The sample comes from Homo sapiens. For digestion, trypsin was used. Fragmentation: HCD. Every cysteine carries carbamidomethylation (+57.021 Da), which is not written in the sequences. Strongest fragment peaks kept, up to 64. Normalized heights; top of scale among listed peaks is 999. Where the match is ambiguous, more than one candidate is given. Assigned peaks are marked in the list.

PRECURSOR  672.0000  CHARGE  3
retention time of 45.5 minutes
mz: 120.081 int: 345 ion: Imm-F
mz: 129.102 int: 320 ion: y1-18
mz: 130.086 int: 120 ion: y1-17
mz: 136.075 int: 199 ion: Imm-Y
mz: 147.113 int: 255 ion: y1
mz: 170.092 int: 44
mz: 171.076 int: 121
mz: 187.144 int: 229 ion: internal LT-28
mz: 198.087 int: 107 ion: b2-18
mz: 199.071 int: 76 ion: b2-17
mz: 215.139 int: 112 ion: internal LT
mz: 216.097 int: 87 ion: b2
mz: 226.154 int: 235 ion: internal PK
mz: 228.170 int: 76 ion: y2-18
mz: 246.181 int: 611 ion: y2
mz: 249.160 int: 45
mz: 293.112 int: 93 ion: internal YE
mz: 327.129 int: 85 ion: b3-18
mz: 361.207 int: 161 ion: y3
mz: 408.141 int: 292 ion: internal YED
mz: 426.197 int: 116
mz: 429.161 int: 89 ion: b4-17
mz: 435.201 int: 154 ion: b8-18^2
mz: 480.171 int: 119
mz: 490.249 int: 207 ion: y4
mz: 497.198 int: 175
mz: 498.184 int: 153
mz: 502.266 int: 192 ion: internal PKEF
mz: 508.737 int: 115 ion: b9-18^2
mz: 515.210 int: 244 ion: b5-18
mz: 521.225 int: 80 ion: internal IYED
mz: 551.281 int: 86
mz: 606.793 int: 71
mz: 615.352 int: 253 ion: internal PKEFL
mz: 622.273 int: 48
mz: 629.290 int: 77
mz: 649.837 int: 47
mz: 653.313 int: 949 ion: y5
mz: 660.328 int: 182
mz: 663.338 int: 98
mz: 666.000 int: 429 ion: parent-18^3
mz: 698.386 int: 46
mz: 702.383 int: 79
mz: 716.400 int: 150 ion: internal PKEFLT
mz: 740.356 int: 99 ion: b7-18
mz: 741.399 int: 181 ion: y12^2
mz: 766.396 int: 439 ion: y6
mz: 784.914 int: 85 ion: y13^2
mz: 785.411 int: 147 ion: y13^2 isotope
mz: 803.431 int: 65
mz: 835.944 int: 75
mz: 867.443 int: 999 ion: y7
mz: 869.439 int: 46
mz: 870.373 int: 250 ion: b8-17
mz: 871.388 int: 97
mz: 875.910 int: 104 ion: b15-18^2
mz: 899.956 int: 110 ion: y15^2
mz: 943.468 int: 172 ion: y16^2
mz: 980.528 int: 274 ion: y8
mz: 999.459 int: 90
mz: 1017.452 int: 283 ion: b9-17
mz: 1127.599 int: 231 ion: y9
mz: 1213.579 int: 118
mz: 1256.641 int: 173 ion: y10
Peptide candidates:
  QSETSPKEFLTIYEDVK: fairly confident
PTMs: none
Monoisotopic mass: 2012.9943 Da
Precursor mass error: -8.0 ppm
Intensity explained: 83%
Backbone bonds with an ion: 14 of 16
Species: Homo sapiens
Stretches of unproven order: E3-T4, P6-K7